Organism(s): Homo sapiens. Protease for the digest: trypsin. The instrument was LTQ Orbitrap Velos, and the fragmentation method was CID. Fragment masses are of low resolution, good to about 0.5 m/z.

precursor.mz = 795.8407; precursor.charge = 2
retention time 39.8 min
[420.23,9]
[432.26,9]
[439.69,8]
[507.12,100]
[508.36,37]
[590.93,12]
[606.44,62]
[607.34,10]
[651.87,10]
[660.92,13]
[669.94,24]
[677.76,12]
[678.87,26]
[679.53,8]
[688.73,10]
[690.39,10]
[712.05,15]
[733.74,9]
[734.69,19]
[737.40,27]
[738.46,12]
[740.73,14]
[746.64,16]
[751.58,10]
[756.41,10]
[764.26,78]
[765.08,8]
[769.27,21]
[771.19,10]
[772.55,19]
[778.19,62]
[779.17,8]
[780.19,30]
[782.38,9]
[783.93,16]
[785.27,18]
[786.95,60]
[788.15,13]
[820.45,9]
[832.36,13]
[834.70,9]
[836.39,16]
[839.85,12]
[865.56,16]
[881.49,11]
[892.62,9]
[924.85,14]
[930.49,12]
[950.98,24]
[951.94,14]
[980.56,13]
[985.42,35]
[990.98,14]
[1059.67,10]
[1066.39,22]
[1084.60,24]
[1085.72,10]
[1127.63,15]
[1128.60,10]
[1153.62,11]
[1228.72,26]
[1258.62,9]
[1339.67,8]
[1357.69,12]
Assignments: y3 420.23; y4 507.12; y5 606.44; y6 737.40; y7 865.56; y8 980.56; y9 1127.63; y10 1228.72; y11 2+ 678.87; b8 985.42; b9 1084.60; y11-NH3 1339.67; b7-H2O 836.39; b10-H2O 1153.62; prec-H2O 2+ 786.95; y5 isotope 607.34; y6 isotope 738.46; b9 isotope 1085.72; y9 isotope 1128.60
ID: SFQTM(ox)DQMVSNMR (99%)
Formula: C63H103N19O23S3
Monoisotopic mass: 1589.6636 Da
Intensity explained: 40%
Protein: Myeloid leukemia factor 1 (MLF1, P58340)
Position in protein: 71-83
Species: Homo sapiens
Termini: one end was not made by the enzyme